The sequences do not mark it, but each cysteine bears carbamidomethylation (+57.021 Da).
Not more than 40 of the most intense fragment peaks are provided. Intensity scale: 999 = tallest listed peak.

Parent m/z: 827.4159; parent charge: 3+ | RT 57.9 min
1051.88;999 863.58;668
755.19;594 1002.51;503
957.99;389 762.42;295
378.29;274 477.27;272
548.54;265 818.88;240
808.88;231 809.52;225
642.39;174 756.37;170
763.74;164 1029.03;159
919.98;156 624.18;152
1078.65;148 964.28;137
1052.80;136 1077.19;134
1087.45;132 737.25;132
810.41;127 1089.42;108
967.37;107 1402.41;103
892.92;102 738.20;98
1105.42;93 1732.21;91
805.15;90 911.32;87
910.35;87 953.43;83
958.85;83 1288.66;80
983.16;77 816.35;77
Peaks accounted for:
| m/z | ion |
|---|---|
| 378.29 | y3+ +ACK |
| 477.27 | y4+ +V |
| 548.54 | y5+ +A |
| 762.42 | y7+ +TI |
| 964.28 | y9+ +MA |
| 1078.65 | y10+ +N |
| 763.74 | y14++ |
| 863.58 | y16++ +AQ |
| 919.98 | y17++ +I |
| 1105.42 | y21++ |
| 642.39 | b7+ |
| 910.35 | b18++ |
| 967.37 | b19++ +I |
| 1002.51 | b20++ +A |
| 1051.88 | b21++ +V |
| 1087.45 | b22++ +A |
| 816.35 | y8-NH3+ |
| 818.88 | y15-H2O++ |
| 957.99 | b19-H2O++ |
| 755.19 | b8+ or y14-H2O++ |
| 911.32 | y17-H2O++ or y17-NH3++ |
Match: SLAEVAAIAQDFADNMATIAVACK
Match confidence: 90%
Modifications: only the fixed ones | Theoretical neutral mass: 2479.2087 Da | Bonds covered: 12 of 23 | Source protein: Dihydroxyacetone kinase subunit DhaK (FXB42_14125, A0A5D0WIP3) | Neutral mass: 2479.226 Da | Order taken from the database: S1-A3, E4-A7, A9-Q10, D11-D14, M16-A17, C23-K24

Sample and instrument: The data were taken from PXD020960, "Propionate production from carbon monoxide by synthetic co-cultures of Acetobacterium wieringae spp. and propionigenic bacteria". The study's record names Acetobacterium wieringae and Anaerotignum neopropionicum DSM 3847. Proteins were subjected to digestion with trypsin. The mass spectrometer used was LTQ Orbitrap, with CID as the fragmentation method. Low-resolution MS/MS; allow 0.5 m/z on fragment masses.